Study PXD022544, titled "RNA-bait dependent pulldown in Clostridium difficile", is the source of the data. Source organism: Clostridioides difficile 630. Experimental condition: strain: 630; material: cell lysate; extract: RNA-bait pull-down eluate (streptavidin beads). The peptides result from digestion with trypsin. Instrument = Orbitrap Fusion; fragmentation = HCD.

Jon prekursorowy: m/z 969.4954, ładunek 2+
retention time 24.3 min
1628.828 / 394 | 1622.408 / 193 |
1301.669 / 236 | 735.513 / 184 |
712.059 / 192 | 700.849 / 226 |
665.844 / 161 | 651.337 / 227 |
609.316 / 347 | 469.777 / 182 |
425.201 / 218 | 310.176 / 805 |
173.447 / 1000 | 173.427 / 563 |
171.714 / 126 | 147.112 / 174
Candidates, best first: {"AEKDETRTGEVIALDYK": "highly likely"}
Mods: none
Molecular formula: C83H136N22O31
Mass error: +1.1 ppm
Explained intensity: 41%
Backbone bonds with an ion: 5 of 16
Source protein: Alpha-subunit of electron transfer flavoprotein (etfA1, Q188I8)
Position in protein: 176-192
Fragment ions: y1 +K 147.11, y2 +Y 310.18, y3 +D 425.20, y5 +AL 609.32, b13^2 700.85, b15 +LD 1628.83